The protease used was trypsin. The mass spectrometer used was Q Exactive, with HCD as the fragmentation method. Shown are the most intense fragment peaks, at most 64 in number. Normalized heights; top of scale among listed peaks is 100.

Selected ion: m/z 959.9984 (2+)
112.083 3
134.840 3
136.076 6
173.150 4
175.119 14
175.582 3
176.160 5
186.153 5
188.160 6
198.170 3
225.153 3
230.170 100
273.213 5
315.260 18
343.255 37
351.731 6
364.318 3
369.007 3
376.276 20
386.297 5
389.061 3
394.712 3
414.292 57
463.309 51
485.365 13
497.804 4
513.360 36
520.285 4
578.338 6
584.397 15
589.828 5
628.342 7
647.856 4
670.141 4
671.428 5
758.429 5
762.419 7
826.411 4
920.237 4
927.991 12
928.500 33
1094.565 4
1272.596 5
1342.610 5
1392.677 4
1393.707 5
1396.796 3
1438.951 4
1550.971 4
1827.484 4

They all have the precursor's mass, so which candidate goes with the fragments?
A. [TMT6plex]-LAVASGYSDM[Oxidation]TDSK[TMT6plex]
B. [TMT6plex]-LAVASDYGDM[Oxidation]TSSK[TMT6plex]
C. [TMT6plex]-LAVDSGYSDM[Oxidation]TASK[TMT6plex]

The answer is A.

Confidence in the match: 99%
Assigned peaks: Imm-Y 136.076; cleaved tag 230.170; a_1+ 315.260; b_1+ 343.255; y_1+ 376.276; a_2+ 386.297; b_2+ 414.292; y_2+ 463.309; a_3+ 485.365; b_3+ 513.360; y_3+ 578.338; b_4+ 584.397; b_5+ 671.428; y_5-CH4SO+ 762.419; y_5+ 826.411; parent-CH4SO++ 927.991; b_12-CH4SO+ 1392.677